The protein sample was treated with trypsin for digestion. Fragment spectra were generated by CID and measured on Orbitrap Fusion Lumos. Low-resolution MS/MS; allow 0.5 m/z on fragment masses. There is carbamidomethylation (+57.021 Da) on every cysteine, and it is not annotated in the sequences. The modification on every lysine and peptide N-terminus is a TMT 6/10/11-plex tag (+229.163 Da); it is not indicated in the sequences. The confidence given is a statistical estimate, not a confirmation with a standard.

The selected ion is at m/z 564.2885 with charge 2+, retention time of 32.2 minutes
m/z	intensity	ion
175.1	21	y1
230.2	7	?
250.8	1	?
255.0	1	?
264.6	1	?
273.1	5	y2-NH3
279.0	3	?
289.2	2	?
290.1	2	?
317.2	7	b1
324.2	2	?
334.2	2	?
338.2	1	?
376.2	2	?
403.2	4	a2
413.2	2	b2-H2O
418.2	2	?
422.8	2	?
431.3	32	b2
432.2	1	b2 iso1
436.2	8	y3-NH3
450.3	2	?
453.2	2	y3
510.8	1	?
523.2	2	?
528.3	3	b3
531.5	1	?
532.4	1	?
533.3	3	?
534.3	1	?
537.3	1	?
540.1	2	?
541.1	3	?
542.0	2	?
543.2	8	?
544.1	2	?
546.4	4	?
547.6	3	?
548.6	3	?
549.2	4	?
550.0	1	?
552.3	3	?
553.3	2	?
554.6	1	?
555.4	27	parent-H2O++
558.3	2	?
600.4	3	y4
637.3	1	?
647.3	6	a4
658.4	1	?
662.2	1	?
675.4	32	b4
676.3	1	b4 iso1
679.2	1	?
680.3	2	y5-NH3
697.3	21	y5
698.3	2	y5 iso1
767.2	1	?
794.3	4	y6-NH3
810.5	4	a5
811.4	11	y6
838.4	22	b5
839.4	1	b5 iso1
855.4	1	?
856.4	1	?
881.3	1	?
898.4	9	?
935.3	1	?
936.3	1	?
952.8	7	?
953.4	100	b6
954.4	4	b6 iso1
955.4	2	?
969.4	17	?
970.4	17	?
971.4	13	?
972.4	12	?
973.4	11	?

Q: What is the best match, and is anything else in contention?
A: SNPFYDR [99%]

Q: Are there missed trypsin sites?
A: No missed cleavages.